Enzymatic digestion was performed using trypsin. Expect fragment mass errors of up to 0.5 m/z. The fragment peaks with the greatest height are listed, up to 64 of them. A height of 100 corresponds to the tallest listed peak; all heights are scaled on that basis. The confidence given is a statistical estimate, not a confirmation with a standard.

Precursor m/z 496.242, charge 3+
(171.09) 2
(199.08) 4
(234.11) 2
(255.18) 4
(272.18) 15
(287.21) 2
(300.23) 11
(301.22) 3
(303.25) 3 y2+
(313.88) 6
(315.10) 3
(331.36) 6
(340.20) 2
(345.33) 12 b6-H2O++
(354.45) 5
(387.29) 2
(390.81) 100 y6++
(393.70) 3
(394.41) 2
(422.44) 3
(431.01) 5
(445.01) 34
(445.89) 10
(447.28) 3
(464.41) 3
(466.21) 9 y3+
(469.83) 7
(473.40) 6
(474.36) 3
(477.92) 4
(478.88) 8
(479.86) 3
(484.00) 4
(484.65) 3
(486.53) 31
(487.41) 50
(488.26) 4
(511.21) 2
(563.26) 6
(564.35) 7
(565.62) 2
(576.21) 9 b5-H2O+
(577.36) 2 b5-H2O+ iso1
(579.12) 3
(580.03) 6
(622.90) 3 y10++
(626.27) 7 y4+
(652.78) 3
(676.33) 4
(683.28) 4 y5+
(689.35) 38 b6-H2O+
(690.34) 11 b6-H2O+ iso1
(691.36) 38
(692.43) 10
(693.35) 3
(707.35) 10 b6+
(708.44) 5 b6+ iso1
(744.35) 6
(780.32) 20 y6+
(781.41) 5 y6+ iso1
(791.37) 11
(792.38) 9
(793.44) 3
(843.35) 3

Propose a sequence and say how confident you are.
{"ELDHVLPGC(+57.02)YQR": 0.99}

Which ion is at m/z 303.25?
It is y2+ at m/z 303.25: the last 2 residues (QR), charge 1+.